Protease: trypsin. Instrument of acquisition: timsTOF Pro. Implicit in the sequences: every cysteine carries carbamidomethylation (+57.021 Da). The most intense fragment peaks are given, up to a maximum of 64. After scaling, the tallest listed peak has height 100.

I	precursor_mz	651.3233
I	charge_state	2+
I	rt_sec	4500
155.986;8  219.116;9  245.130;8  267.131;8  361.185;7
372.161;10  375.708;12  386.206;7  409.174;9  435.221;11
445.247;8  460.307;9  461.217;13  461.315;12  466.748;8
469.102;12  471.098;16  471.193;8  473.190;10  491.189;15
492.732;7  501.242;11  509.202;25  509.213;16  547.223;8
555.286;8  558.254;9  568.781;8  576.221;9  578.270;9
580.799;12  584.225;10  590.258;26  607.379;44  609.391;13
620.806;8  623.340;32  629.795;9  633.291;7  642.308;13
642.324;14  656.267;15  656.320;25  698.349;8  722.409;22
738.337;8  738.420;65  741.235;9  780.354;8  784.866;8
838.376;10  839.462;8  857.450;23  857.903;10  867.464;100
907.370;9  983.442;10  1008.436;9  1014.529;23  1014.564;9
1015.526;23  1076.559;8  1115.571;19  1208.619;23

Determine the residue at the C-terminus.
The residue is lysine (K).

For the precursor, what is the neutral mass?
1300.632 Da = 2 × (m/z − 1.00728).

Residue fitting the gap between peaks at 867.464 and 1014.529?
Taking the difference yields 147.065, in agreement with phenylalanine (F), residue mass 147.068.

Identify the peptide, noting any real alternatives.
GETFEMFTVIK, 0.99

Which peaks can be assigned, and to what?
y4 460.307, TFEM internal 509.202, y5 607.379, parent-H2O++ 642.324, y6 738.420, y7 867.464, y8 1014.529, y8 isotope 1015.526, y9 1115.571

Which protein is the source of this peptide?
Uncharacterized protein LOC113061324 (LOC113061324, A0A6P6LNL1, Carassius auratus), residues 212 to 222; it is shared, with other genes numbering 11.

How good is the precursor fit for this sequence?
Error -4.1 ppm vs. calculated m/z 651.3259.

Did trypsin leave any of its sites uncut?
No missed sites.